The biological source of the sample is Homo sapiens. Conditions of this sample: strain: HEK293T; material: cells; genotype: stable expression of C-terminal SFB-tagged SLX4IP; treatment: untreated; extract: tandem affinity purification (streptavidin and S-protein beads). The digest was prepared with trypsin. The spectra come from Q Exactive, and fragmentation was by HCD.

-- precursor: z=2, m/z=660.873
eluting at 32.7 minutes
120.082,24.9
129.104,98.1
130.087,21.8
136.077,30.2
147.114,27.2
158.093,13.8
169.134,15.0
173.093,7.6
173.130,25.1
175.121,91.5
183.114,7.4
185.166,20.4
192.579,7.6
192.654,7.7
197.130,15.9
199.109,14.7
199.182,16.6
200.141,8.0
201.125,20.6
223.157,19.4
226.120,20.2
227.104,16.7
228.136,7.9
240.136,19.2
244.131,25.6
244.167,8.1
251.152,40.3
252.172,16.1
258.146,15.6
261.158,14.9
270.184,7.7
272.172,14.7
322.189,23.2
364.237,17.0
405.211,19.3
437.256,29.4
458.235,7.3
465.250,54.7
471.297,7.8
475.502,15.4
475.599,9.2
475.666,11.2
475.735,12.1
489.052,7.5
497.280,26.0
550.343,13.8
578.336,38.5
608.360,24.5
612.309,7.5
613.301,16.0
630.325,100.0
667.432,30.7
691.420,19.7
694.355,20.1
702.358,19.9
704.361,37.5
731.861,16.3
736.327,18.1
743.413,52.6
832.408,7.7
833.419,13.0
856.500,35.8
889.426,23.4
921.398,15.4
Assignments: {"630.325": "y6", "129.104": "y1-H2O", "465.250": "b4", "743.413": "y7", "578.336": "b5", "856.500": "y8", "437.256": "a4", "147.114": "y1", "497.280": "y9^2", "244.131": "y2-NH3", "130.087": "y1-NH3", "691.420": "b6", "405.211": "y4", "364.237": "internal-LHI", "613.301": "y6-NH3", "261.158": "y2", "550.343": "a5", "612.309": "y6-H2O"}
Assignment: VDLHILPQGSNK (almost certain)
Molecular formula: C58H97N17O18; Theoretical neutral mass: 1319.7197 Da; Intensity explained: 43%; Backbone bonds with an ion: 7 of 11; Protein: Protein SLX4IP (SLX4IP, Q5VYV7); Protein's organism: Homo sapiens; Specificity: one end was not made by the enzyme